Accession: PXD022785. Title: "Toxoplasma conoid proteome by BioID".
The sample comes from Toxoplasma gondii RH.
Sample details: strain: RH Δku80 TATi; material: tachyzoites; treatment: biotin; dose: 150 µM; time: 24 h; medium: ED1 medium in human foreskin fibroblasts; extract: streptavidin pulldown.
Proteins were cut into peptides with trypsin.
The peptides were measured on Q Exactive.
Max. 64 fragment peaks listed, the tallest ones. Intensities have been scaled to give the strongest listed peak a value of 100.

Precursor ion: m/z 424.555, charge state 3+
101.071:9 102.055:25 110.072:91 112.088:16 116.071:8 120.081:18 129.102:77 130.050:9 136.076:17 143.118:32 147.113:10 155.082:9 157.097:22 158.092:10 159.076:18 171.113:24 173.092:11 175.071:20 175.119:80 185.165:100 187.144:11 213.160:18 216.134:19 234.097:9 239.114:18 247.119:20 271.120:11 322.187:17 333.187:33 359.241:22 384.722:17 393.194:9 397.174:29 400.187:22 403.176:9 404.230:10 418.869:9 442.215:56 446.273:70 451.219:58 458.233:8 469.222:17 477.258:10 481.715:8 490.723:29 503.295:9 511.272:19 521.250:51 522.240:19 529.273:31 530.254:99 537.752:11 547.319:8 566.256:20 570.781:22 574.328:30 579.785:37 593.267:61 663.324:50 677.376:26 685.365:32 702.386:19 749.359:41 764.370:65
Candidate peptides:
  LVGTHTC(+57.02)VAGTR (confidence 99%)
Elemental formula: C52H90N18O17S
Calculated monoisotopic mass: 1270.6452 Da
Bond coverage: 9 of 11
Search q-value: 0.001
Source protein: Cysteine repeat modular protein B (TGRH88_015880, A0A7J6KC99)
Annotated peaks: 185.165 [a2+] | 530.254 [y10++] | 110.072 [immonium H] | 175.119 [y1+] | 129.102 [int(VG-CO)] | 764.370 [y7+] | 451.219 [y8++] | 442.215 [y8-H2O++] | 521.250 [y10-H2O++] | 663.324 [y6+] | 579.785 [y11++] | 333.187 [y3+] | 143.118 [int(VA-CO)] | 171.113 [int(VA)] | 157.097 [int(VG)] | 570.781 [y11-H2O++] | 159.076 [int(GT)] | 239.114 [int(TH)] | 213.160 [b2+] | 112.088 [immonium R-NH3] | 404.230 [y4+] | 158.092 [y1-NH3+] | 503.295 [y5+]
Further peaks fit a co-eluting peptide: SKTPGPGAQSALR (3+, m/z 423.90): 216.134 [b2+] | 359.241 [y3+] | 446.273 [y4+] | 574.328 [y5+] | 702.386 [y7+]